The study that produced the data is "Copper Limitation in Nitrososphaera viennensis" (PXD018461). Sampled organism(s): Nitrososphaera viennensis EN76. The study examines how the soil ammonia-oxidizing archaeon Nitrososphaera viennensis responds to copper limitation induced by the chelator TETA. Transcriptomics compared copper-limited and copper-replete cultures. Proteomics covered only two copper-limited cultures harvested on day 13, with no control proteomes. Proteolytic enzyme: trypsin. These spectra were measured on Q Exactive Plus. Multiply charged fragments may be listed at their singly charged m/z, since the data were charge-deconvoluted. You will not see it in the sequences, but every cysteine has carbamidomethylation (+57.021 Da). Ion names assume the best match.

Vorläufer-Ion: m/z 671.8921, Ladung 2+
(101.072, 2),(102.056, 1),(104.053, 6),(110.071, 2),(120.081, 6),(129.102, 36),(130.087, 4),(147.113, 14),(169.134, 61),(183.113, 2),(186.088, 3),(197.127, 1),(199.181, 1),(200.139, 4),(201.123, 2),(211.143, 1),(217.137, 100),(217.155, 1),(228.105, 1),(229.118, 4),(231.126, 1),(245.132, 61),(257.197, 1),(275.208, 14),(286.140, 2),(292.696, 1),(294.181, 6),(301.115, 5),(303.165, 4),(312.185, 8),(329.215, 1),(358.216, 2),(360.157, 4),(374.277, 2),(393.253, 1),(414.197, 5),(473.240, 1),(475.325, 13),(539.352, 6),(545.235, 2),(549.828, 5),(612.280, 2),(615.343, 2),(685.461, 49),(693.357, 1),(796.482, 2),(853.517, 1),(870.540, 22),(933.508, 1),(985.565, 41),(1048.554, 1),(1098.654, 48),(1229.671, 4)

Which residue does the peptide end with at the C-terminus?
The residue is lysine (K).

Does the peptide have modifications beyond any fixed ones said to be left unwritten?
No, none.

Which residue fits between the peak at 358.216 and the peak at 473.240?
Gap: 115.024 | Match: aspartate (D) | Residue mass: 115.027

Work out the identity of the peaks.
  147.113 y(1) +K
  275.208 y(2) +K
  374.277 y(3) +V
  475.325 y(4) +T
  685.461 y(6) +PI
  870.540 y(8) +GQ
  985.565 y(9) +D
  1098.654 y(10) +L
  549.828 y(10)(2+)
  615.343 y(11)(2+) +M
  245.132 b(2) +LM
  358.216 b(3) +L
  473.240 b(4) +D
  129.102 y(1)-18
  130.087 y(1)-17
  257.197 y(2)-18
  796.482 y(7)-17
  853.517 y(8)-17
  217.137 a(2)
  183.113 internal-TV-18
  186.088 internal-GQ
  201.123 internal-TV
  211.143 internal-PI
  229.118 internal-LD
  286.140 internal-LDG
  301.115 internal-DGQ
  329.215 internal-TVK
  360.157 internal-MLD
  414.197 internal-LDGQ
  539.352 internal-PITVK
  101.072 imm(Q)
  104.053 imm(M)

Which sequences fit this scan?
LMLDGQPITVKK
How sure: 0.99

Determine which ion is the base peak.
m/z 217.137 is assigned as a(2), that is, the first 2 residues (LM), charge 1+, minus CO.

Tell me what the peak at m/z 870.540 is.
m/z 870.540 is identified as y(8), representing the last 8 residues (GQPITVKK), charge 1+.

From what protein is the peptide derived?
Biotin carboxyl carrier protein of putative acetyl-CoA/ propionyl-CoA carboxylase (accA, A0A060HPY2), residues 69 to 80.